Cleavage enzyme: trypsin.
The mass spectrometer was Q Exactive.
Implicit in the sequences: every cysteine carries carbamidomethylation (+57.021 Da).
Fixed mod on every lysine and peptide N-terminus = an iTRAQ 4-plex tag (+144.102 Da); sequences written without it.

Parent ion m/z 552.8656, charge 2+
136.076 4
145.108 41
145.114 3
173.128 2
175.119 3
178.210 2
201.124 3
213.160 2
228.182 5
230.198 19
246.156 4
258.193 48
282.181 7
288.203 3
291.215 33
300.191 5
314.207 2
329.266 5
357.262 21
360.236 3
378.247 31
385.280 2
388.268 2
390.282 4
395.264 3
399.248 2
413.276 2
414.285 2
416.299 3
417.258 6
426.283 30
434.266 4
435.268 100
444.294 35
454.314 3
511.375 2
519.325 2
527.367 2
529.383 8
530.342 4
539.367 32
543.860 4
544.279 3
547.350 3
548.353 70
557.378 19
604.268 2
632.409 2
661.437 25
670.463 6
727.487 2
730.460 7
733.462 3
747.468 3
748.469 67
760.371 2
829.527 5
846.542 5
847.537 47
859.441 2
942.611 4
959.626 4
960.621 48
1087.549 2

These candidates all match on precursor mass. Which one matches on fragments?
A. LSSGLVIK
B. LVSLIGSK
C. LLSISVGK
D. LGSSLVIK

LVSLIGSK, choice B. Match counts for b and y ions: 3 for A, 13 for B, 3 for C and 3 for D.

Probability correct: 0.99
Fragment ions:
  291.215 y1 +K
  378.247 y2 +S
  435.268 y3 +G
  548.353 y4 +I
  661.437 y5 +L
  748.469 y6 +S
  847.537 y7 +V
  258.193 b1 +L
  357.262 b2 +V
  444.294 b3 +S
  557.378 b4 +L
  670.463 b5 +I
  727.487 b6 +G
  360.236 y2-18
  417.258 y3-18
  530.342 y4-18
  730.460 y6-18
  829.527 y7-18
  426.283 b3-18
  539.367 b4-18
  230.198 a1
  329.266 a2
  416.299 a3
  529.383 a4
  543.860 parent-18^2
  173.128 SL-28 internal
  201.124 SL internal
  282.181 VSL-18 internal
  300.191 VSL internal
  314.207 SLI internal
  413.276 VSLI internal
  145.108 whole tag